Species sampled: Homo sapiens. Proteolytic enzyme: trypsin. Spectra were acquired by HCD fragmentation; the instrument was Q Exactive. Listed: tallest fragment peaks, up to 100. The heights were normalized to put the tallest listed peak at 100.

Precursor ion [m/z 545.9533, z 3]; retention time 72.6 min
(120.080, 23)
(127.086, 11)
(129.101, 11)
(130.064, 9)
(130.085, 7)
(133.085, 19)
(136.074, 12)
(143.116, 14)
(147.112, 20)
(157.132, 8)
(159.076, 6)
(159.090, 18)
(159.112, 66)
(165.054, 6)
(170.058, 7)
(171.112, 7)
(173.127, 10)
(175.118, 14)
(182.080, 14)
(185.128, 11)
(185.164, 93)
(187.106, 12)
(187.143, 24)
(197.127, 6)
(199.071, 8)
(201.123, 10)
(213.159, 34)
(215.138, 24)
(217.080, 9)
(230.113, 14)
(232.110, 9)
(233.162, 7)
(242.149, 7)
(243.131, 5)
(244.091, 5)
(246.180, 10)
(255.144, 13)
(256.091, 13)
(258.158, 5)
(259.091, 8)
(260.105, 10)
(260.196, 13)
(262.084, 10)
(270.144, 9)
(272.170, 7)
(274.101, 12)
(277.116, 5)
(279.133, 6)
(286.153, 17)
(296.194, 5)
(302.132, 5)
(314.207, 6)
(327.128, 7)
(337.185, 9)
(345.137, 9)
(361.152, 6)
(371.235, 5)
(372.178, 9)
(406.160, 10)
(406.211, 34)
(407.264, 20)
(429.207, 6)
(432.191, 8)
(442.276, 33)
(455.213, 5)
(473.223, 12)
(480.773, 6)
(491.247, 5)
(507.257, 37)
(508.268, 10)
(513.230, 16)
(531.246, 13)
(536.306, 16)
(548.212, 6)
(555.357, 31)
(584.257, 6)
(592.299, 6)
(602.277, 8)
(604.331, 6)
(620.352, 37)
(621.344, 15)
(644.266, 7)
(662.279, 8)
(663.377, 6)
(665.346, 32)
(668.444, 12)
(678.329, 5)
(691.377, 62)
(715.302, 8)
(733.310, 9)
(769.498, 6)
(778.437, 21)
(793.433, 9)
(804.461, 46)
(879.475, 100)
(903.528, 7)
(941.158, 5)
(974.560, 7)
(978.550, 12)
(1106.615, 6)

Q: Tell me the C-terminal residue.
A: K, lysine.

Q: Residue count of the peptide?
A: Number of residues: 16.

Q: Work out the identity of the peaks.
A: 147.11 [y1 +K], 246.18 [y2 +V], 406.21 [y3 +C[Carbamidomethyl]], 507.26 [y4 +T], 691.38 [y6 +AL], 804.46 [y7 +L], 903.53 [y8 +V], 974.56 [y9 +A], 187.11 [b2 +SV], 302.13 [b3 +D], 662.28 [b7], 733.31 [b8 +A], 129.10 [y1-H2O], 130.09 [y1-NH3], 337.19 [y6-H2O++], 513.23 [b6-H2O], 644.27 [b7-H2O], 715.30 [b8-H2O], 159.11 [a2], 230.11 [internal-TGA], 256.09 [internal-DTG-H2O], 260.11 [internal-GAM], 274.10 [internal-DTG], 345.14 [internal-DTGA], 361.15 [internal-TC[Carbamidomethyl]V]

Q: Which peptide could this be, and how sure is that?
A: SVDTGAMAVLALTC[Carbamidomethyl]VK
Probability: 0.99

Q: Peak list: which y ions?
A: y1, y2, y3, y4, y6, y7, y8 and y9.

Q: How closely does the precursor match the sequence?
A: From the calculated m/z, 545.9530, an error of +0.6 ppm follows.

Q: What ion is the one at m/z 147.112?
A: The ion observed at m/z 147.112 is y1. It represents the last residue (K), charge 1+.

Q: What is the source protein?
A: Transcobalamin-1 (TCN1, P20061), residues 184 to 199.